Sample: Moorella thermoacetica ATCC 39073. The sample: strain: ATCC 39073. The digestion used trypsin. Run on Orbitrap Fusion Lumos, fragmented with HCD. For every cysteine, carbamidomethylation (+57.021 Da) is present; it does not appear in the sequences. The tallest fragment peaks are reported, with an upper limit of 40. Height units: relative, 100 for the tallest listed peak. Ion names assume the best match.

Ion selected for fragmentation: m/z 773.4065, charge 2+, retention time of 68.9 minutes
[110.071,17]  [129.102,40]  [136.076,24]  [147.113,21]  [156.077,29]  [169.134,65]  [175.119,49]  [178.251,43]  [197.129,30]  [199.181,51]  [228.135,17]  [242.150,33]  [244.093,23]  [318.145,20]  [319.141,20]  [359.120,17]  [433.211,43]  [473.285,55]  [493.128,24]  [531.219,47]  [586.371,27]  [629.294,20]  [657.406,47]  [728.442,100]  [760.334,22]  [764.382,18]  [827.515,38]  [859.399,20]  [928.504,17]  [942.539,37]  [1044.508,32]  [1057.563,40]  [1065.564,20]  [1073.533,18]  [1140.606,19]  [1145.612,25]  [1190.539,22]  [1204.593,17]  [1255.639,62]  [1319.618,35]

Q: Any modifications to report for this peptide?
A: Modified: yes (oxidation on M4).

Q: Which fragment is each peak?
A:
175.119,y1
473.285,y4
586.371,y5
657.406,y6
728.442,y7
827.515,y8
942.539,y9
1057.563,y10
1204.593,y11
1319.618,y12
1073.533,b10
1140.606,y11-CH4SO
1255.639,y12-CH4SO
199.181,a2
764.382,prec-H2O 2+
228.135,int. VQ
242.150,int. VAA
493.128,int. DM[Oxidation]DD

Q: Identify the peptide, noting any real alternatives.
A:
#1 LIDM[Oxidation]DDVAAIAVQR (confidence 0.90)

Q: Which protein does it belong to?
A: ATP-dependent protease ATPase subunit HslU (hslU, Q2RJP5), residues 251 to 264 (shared; other genes: 1).

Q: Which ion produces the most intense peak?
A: The peak at m/z 728.442 is the ion y7, which here means the last 7 residues (AAIAVQR), charge 1+.